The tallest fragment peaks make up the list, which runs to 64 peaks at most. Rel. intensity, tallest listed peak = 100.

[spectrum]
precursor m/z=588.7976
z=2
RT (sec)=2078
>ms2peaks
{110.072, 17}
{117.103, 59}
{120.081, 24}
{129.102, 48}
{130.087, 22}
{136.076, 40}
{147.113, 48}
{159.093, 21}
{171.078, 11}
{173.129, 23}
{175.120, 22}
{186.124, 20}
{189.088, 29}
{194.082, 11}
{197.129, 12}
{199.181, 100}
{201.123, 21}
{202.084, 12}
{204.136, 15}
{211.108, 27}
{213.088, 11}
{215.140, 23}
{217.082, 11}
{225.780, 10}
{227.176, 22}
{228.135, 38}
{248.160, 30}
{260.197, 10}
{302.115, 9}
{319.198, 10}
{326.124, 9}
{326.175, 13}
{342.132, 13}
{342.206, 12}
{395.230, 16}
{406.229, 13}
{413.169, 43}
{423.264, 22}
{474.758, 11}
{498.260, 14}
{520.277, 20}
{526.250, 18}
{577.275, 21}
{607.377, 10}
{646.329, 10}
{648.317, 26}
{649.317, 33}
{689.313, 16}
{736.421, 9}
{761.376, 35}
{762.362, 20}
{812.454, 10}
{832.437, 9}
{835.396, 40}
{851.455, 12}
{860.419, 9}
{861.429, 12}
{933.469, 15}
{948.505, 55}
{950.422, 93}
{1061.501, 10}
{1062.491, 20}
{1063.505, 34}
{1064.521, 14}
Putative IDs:
1) ILDWENSATK | 0.99
Matched intensity: 37%
Backbone bonds with an ion: 9 of 9
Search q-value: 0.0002
Peak labels: 147.113 = y1, 248.160 = y2, 319.198 = y3, 406.229 = y4, 520.277 = y5, 649.317 = y6, 835.396 = y7, 950.422 = y8, 1063.505 = y9, 227.176 = b2, 342.206 = b3, 129.102 = y1-18, 130.087 = y1-17, 199.181 = a2, 159.093 = immonium W

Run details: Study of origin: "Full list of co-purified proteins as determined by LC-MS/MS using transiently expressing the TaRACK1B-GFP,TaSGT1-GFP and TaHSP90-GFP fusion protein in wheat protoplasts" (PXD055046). The sample analysed here came from Triticum aestivum. The sample: material: protoplasts; genotype: transient expression of TaSGT1-GFP; treatment: bait TaSGT1-GFP; time: 16 h after transfection; extract: immunoprecipitation eluate. The proteins had been digested by trypsin. Method used for fragmentation: HCD.